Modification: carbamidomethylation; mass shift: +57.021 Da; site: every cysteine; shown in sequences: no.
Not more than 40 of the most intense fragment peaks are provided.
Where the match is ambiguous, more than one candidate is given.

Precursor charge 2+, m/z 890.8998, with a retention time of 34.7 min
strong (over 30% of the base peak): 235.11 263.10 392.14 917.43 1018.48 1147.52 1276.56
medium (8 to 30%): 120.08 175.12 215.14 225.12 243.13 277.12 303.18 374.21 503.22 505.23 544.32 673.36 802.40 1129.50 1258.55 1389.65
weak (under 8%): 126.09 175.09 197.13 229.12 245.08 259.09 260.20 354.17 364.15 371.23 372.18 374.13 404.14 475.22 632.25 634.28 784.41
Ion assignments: 235.11 a2, 392.14 b3, 263.10 b2, 1147.52 y9, 1018.48 y8, 1276.56 y10, 917.43 y7, 802.40 y6, 175.12 y1, 374.21 y3, 544.32 y4, 673.36 y5, 1389.65 y11, 243.13 EL internal, 303.18 y2, 1129.50 y9-H2O, 215.14 EL-CO internal, 1258.55 y10-H2O, 277.12 FE internal, 120.08 imm. F, 505.23 b4, 225.12 EL-H2O internal, 374.13 b3-H2O, 372.18 ELE internal, 634.28 b5, 364.15 a3, 259.09 EE internal, 354.17 ELE-H2O internal, 126.09 imm. K(ac)-NH3, 245.08 DE internal
Proposed peptides:
1) DFELEETDEEK(+42.01)AQR (90%)
Mods: acetylation on K11 | Theoretical neutral mass: 1779.7799 Da | Precursor error: +2.9 ppm | Matched intensity: 93% | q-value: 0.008 | Neutral mass: 1779.785 Da | Stretches of unproven order: D1-F2

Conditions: Cleavage enzyme: trypsin. The peptide ions were fragmented by HCD; the mass spectrometer was Q Exactive.